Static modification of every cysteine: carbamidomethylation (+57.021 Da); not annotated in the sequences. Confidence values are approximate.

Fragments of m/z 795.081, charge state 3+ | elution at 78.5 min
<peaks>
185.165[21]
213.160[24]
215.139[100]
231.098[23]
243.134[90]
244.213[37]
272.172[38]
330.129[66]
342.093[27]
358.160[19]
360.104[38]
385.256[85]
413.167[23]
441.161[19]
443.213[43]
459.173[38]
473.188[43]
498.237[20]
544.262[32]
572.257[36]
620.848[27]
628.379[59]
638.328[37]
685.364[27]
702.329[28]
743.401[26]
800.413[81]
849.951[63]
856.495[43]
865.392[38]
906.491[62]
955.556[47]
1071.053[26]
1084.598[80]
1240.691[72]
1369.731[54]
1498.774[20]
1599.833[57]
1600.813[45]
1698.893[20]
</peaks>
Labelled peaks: 272.172 is y2 +PR | 385.256 is y3 +I | 628.379 is y5 +KD | 743.401 is y6 +D | 856.495 is y7 +L | 955.556 is y8 +V | 1084.598 is y9 +E | 1240.691 is y11 +GV | 620.848 is y11++ | 1369.731 is y12 +E | 685.364 is y12++ | 1498.774 is y13 +E | 1599.833 is y14 +T | 800.413 is y14++ | 1698.893 is y15 +V | 849.951 is y15++ | 906.491 is y16++ +L | 1071.053 is y19++ +DDV | 243.134 is b2 +IE | 358.160 is b3 +D | 473.188 is b4 +D | 572.257 is b5 +V | 215.139 is a2 | 544.262 is a5 | 185.165 is VL-CO internal | 213.160 is VL internal | 231.098 is TE internal | 330.129 is DDV internal | 342.093 is EDD-H2O internal | 360.104 is EDD internal | 443.213 is DDVL internal | 459.173 is EDDV internal
Proposed peptide: IEDDVLVTEEGVEVLDKDIPR (confidence 0.99)
Mods: none; Formula: C103H171N25O39; Intensity explained: 86%; Bonds covered: 16 of 20; Order not fixed by the main ion series: I1-E2, G11-V12, K17-D18, P20-R21

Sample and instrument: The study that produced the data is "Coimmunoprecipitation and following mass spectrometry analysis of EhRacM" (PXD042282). Source species: Entamoeba histolytica HM-1:IMSS. The study asks which proteins bind the Rho small GTPase EhRacM, a negative regulator of macropinocytosis in Entamoeba histolytica. HA-tagged EhRacM and an empty HA vector (mock) were expressed in trophozoites, crosslinked, and immunoprecipitated with anti-HA. Three independent co-IP pairs were analysed by shotgun proteomics. Conditions of this sample: strain: HM-1:IMSS; material: trophozoites; genotype: empty vector (pEhEx-HA mock); treatment: DSP crosslinking; medium: BIS medium; extract: anti-HA co-immunoprecipitation eluate. The digesting enzyme was trypsin. MS/MS acquired on Orbitrap Fusion Lumos.